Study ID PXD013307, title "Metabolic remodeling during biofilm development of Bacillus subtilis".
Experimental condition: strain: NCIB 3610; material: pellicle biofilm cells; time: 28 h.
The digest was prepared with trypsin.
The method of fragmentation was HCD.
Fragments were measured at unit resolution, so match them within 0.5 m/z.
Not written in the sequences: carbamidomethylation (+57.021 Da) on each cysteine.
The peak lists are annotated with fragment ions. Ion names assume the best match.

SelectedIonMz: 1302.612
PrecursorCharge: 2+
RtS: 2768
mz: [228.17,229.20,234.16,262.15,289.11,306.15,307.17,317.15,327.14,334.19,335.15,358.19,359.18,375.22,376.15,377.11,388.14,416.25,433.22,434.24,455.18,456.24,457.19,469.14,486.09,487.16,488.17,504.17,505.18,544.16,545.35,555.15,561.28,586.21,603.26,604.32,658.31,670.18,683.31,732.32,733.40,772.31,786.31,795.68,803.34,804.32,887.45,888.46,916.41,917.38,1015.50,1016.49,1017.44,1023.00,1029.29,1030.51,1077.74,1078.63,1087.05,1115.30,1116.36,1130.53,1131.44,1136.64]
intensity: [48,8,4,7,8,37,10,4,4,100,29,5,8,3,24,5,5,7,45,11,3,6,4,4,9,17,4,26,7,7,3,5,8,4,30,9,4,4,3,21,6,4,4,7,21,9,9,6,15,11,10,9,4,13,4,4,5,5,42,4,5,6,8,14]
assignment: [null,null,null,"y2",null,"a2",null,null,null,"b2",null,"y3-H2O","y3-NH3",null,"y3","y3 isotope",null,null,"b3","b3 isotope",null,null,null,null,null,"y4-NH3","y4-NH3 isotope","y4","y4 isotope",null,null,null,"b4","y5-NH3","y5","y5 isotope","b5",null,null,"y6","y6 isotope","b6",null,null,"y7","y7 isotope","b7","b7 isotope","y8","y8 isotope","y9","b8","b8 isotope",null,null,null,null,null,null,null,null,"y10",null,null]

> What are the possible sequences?
WFVKPNDEVDEDDVLAEVQNDK
Posterior probability: 99%

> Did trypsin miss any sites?
No, none.

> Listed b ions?
b2, b3, b4, b5, b6, b7 and b8.

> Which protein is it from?
Dihydrolipoyllysine-residue acetyltransferase component of pyruvate dehydrogenase complex (pdhC, P21883), residues 22 to 43.